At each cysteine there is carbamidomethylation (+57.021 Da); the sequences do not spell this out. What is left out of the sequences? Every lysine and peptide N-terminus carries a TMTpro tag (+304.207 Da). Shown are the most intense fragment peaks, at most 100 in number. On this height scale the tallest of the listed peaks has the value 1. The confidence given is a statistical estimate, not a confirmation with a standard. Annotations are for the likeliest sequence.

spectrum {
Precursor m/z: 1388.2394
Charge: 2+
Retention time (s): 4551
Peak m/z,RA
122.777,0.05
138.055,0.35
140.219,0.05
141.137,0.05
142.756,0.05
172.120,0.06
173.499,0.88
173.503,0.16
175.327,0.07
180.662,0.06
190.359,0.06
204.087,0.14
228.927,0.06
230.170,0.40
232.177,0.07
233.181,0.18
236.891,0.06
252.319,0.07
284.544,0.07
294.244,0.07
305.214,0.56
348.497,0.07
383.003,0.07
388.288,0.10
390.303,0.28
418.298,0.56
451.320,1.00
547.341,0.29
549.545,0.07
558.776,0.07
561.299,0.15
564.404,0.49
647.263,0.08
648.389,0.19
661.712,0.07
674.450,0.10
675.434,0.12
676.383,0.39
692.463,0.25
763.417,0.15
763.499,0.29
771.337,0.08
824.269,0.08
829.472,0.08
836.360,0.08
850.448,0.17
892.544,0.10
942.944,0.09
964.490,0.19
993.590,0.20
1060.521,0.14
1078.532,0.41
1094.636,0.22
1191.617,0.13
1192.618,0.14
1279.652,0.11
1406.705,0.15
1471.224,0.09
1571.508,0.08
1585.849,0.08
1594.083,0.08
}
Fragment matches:
ion	m/z
y1 +K	451.320
y2 +L	564.404
y3 +Q	692.463
y4 +A	763.499
y5 +E	892.544
y6 +T	993.590
y7 +T	1094.636
b1 +L	418.298
b2 +E	547.341
b3 +E	676.383
b4 +S	763.417
b5 +S	850.448
b6 +N	964.490
b7 +N	1078.532
b8 +L	1191.617
b10 +SQ	1406.705
y3-H2O	674.450
y3-NH3	675.434
b7-H2O	1060.521
a1	390.303
a3	648.389
tag ion	305.214
b8 13C	1192.618
Best candidate: LEESSNNLSQFQTTEAQLK [99%]
Backbone bonds with an ion: 16 of 18 | Precursor neutral mass: 2774.464 Da

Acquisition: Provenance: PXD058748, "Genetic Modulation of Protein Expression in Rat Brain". The sample material stems from Rattus norvegicus. The digesting enzyme was trypsin. The spectra come from Orbitrap Fusion, and fragmentation was by HCD.